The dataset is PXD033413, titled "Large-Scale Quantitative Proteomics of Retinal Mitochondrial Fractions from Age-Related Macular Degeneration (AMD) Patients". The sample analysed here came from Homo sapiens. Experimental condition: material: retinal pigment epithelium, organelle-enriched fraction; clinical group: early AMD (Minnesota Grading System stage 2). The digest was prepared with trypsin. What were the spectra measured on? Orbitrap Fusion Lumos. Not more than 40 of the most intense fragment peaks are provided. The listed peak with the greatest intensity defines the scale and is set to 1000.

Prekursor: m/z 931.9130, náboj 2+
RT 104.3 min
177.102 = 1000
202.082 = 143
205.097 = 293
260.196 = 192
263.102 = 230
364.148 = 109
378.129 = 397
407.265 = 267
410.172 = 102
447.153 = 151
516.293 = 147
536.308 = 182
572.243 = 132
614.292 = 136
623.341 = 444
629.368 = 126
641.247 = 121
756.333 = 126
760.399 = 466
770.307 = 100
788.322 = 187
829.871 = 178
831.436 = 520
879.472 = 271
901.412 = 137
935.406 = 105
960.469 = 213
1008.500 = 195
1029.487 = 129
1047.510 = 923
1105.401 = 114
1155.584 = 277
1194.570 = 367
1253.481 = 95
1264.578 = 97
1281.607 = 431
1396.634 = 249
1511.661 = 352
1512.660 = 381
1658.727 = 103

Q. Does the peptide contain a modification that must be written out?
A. Negative.

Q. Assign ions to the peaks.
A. y2 +LK 260.196, y3 +F 407.265, y4 +E 536.308, y5 +S 623.341, y6 +H 760.399, y7 +A 831.436, y8 +E 960.469, y9 +S 1047.510, y10 +F 1194.570, y11 +S 1281.607, y12 +D 1396.634, y13 +D 1511.661, y13++ 756.333, y14 +F 1658.727, y14++ 829.871, b2 +GF 205.097, y9-H2O 1029.487, y11-NH3 1264.578, a2 177.102, int(FD) 263.102, int(FSE) 364.148, int(FDD) 378.129, int(FFD) 410.172, y13 M+1 1512.660

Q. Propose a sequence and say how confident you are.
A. GFFDDSFSEAHSEFLK
Confidence: secure, 99%

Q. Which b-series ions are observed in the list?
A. b2.

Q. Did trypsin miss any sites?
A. None.

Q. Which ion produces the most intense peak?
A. m/z 177.102 is assigned as a2, that is, the first 2 residues (GF), charge 1+, minus CO.

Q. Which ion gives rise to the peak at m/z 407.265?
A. m/z 407.265 represents y3, namely the last 3 residues (FLK), charge 1+.